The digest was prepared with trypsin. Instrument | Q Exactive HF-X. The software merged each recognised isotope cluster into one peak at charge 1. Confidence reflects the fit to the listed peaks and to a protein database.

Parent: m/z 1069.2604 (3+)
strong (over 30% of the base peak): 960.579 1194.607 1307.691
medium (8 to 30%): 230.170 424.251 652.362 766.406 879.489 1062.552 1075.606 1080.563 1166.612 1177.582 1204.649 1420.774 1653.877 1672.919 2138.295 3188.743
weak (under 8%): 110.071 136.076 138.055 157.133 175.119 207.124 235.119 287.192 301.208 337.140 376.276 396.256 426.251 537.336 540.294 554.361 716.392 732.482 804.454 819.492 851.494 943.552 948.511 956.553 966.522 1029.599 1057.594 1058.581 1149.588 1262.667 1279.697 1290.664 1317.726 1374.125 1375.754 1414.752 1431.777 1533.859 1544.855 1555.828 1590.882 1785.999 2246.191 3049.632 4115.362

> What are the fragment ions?
y1+ = 175.119 | y7+ = 960.579 | y8+ = 1075.606 | y9+ = 1204.649 | y10+ = 1317.726 | y11+ = 1431.777 | y11++ = 716.392 | y12+ = 1544.855 | y14+ = 1672.919 | y15+ = 1785.999 | b1+ = 287.192 | b2+ = 424.251 | b3+ = 537.336 | b4+ = 652.362 | b5+ = 766.406 | b6+ = 879.489 | b7+ = 966.522 | b8+ = 1080.563 | b9+ = 1194.607 | b10+ = 1307.691 | b11+ = 1420.774 | b12+ = 1533.859 | b13+ = 1590.882 | b19+ = 2246.191 | y7-NH3+ = 943.552 | y8-H2O+ = 1057.594 | y8-NH3+ = 1058.581 | y11-NH3+ = 1414.752 | b7-H2O+ = 948.511 | b8-H2O+ = 1062.552 | b9-NH3+ = 1177.582 | b10-NH3+ = 1290.664 | a2+ = 396.256 | a6+ = 851.494 | a9+ = 1166.612 | a10+ = 1279.697 | immonium H = 110.071 | tag ion = 230.170

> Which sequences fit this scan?
#1 [TMT6plex]-GHLDNISNNLLIGAINIEN[Deamidated]GK[TMT6plex]ANSVR 99%

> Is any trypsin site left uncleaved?
Yes: after K21 (1 in all).

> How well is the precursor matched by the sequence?
Using the theoretical m/z of 1069.2613, one obtains an error of -0.8 ppm.

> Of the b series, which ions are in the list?
b1, b2, b3, b4, b5, b6, b7, b8, b9, b10, b11, b12, b13 and b19.

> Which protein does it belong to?
Aconitate hydratase, mitochondrial (ACO2, Q99798), residues 608 to 633.